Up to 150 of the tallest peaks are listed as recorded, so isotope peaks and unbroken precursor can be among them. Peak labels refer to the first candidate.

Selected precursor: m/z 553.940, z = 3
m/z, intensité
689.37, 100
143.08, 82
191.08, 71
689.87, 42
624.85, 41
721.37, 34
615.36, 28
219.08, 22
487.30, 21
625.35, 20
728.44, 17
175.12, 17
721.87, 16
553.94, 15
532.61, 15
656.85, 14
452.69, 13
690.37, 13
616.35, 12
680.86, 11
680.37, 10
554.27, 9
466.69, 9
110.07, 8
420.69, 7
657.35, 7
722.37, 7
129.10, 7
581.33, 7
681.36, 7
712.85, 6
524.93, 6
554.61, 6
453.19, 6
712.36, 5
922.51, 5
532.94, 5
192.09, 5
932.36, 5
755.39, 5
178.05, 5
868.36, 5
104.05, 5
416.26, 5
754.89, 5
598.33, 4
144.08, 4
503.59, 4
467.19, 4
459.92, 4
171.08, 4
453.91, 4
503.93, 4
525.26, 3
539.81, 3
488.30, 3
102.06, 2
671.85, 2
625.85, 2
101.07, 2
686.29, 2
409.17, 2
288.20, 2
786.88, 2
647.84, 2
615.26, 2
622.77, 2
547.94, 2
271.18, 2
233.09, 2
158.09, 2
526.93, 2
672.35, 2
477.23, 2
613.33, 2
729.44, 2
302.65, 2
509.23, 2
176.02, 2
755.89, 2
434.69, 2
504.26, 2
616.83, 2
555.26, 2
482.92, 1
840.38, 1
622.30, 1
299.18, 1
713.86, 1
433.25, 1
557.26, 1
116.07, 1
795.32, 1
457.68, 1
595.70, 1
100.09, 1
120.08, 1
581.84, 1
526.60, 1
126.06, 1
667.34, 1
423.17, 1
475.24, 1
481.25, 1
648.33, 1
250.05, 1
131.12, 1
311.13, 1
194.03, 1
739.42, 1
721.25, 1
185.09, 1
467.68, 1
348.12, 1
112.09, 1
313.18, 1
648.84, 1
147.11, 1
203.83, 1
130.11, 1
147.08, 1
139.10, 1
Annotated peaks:
- 101.07: imm(Q)
- 102.06: imm(E)
- 104.05: imm(M)
- 110.07: imm(H)
- 112.09: imm(R-NH3)
- 158.09: y1-NH3
- 175.12: y1
- 191.08: a2
- 192.09: a2 M+1
- 219.08: b2
- 271.18: y2-NH3
- 288.20: y2
- 313.18: internal-LQA
- 348.12: b3
- 416.26: y3
- 433.25: y7++
- 457.68: b8-H2O++
- 466.69: b8++
- 467.19: b8++ M+1
- 481.25: y12+++
- 487.30: y4
- 488.30: y4 M+1
- 524.93: y13+++
- 525.26: y13+++ M+1
- 532.61: precursor-CH4SO+++
- 532.94: precursor-CH4SO+++ M+1
- 539.81: y9++
- 547.94: precursor-H2O+++
- 553.94: precursor+++
- 554.27: precursor+++ M+1
- 554.61: precursor+++ M+2
- 581.33: y10-CH4SO++
- 598.33: y5-NH3
- 613.33: y10++
- 615.36: y5
- 622.77: b11++
- 624.85: y11-CH4SO++
- 625.35: y11-CH4SO++ M+1
- 625.85: y11-CH4SO++ M+2
- 647.84: y11-H2O++
- 648.33: y11-NH3++
- 656.85: y11++
- 657.35: y11++ M+1
- 689.37: y12-CH4SO++
- 689.87: y12-CH4SO++ M+1
- 690.37: y12-CH4SO++ M+2
- 712.36: y12-H2O++
- 712.85: y12-NH3++
- 721.25: b6-NH3
- 721.37: y12++
- 721.87: y12++ M+1
- 722.37: y12++ M+2
- 728.44: y6
- 729.44: y6 M+1
- 754.89: y13-CH4SO++
- 755.39: y13-CH4SO++ M+1
- 755.89: y13-CH4SO++ M+2
- 786.88: y13++
- 795.32: b7
- 922.51: y8
- 932.36: b8
Top hit: SMESM(ox)RGHLQAQLR
Match confidence: 99%
Formula: C66H114N24O22S2
Calculated mass: 1658.7981 Da
Matched intensity: 72%
Bonds covered: 13 of 13
From protein: Outer dense fiber protein 2 (ODF2, Q5BJF6)
Precursor neutral mass: 1658.798 Da

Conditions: The specimen is from Homo sapiens. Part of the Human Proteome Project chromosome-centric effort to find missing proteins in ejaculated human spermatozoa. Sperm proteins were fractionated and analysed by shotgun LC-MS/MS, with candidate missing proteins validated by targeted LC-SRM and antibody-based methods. Sample details: material: ejaculated spermatozoa. The enzyme used for digestion was trypsin. The spectra were recorded with HCD fragmentation.